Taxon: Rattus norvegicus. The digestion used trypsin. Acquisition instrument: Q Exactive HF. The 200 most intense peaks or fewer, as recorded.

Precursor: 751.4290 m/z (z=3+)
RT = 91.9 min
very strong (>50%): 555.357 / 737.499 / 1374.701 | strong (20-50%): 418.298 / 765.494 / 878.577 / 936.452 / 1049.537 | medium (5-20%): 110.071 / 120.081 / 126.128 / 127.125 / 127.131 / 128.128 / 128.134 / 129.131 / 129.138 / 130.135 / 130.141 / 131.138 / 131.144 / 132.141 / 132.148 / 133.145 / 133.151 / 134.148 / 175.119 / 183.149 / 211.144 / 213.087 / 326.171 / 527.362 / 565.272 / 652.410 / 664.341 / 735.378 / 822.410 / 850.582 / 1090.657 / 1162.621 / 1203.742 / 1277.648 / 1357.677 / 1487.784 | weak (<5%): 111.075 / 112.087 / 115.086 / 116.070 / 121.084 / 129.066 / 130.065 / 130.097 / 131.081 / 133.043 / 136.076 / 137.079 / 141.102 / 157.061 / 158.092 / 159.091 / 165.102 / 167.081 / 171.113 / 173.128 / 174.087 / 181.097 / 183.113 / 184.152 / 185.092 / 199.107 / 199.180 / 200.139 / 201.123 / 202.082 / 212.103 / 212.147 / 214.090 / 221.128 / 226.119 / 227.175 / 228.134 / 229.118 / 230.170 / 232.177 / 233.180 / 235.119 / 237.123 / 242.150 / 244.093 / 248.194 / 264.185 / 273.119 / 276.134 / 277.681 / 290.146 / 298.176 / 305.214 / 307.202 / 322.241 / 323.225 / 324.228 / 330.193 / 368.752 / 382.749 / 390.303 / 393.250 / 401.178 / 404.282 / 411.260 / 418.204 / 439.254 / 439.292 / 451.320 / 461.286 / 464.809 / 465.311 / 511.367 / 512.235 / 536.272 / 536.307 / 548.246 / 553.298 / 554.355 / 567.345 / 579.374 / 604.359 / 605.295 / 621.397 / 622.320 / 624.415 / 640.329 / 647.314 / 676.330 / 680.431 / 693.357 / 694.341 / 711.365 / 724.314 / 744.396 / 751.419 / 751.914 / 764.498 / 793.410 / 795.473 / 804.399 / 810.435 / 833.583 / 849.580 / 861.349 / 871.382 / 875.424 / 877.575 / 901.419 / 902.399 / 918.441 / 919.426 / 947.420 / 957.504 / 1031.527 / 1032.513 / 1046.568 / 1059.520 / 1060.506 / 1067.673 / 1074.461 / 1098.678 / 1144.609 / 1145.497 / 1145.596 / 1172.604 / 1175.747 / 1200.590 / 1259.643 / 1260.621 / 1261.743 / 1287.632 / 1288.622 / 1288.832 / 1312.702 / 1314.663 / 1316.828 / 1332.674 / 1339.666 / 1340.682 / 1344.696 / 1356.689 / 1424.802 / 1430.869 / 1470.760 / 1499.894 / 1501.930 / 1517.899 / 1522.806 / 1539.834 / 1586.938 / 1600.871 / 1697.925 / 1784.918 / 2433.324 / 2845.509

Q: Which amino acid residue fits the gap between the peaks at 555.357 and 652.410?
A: The spacing of 97.053 matches proline (P), whose residue mass is 97.053.

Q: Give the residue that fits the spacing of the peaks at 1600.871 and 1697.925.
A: Measured gap 97.054 versus residue mass 97.053: a match to proline (P).

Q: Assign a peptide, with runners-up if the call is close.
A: [TMTpro]-LHPLLPDLLNSAVFQDR
P(correct): 99%

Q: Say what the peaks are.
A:
110.07,imm H
111.08,imm H isotope
112.09,imm R-NH3
120.08,imm F
121.08,imm F isotope
126.13,reporter ion
127.13,reporter ion
127.13,reporter ion
128.13,reporter ion
128.13,reporter ion
129.13,reporter ion
129.14,reporter ion
130.14,reporter ion
130.14,reporter ion
131.14,reporter ion
131.14,reporter ion
132.14,reporter ion
132.15,reporter ion
133.15,reporter ion
133.15,reporter ion
134.15,reporter ion
158.09,y1-NH3
171.11,int(AV)
174.09,int(NS-CO)
175.12,y1
183.15,int(PL-CO)
184.15,int(PL-CO) isotope
185.09,int(PD-CO)
199.18,int(LL-CO)
200.14,int(LN-CO)
201.12,int(DL-CO)
202.08,int(NS)
211.14,int(PL)
212.15,int(PL) isotope
213.09,int(PD)
214.09,int(PD) isotope
227.18,int(LL)
228.13,int(LN)
229.12,int(DL)
235.12,int(HP)
244.09,int(QD)
273.12,y2-NH3
276.13,int(FQ)
290.15,y2
305.21,cleaved tag
324.23,int(PLL)
326.17,int(LPD)
390.30,a1
401.18,y3-NH3
418.20,y3
418.30,b1
439.25,int(LLPD)
461.29,int(HPLL)
527.36,a2
536.31,int(PLLPD)
548.25,y4-NH3
553.30,int(PDLLN)
555.36,b2
565.27,y4
624.42,a3
640.33,int(PDLLNS)
647.31,y5-NH3
652.41,b3
664.34,y5
735.38,y6
737.50,a4
744.40,y13 2+
765.49,b4
804.40,y7-H2O
822.41,y7
850.58,a5
878.58,b5
918.44,y8-H2O
919.43,y8-NH3
936.45,y8
1031.53,y9-H2O
1032.51,y9-NH3
1049.54,y9
1090.66,b7
1144.61,y10-H2O
1145.60,y10-NH3
1162.62,y10
1175.75,a8
1203.74,b8
1259.64,y11-H2O
1260.62,y11-NH3
1277.65,y11
1288.83,a9
1316.83,b9
1356.69,y12-H2O
1357.68,y12-NH3
1374.70,y12
1430.87,b10
1470.76,y13-NH3
1487.78,y13
1499.89,b11-H2O
1517.90,b11
1600.87,y14
1697.93,y15

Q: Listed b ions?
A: b1, b2, b3, b4, b5, b7, b8, b9, b10 and b11.

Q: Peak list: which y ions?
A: y1, y2, y3, y4, y5, y6, y7, y8, y9, y10, y11, y12, y13, y14 and y15.

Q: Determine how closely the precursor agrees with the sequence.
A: The error is +0.1 ppm relative to the theoretical m/z of 751.4289.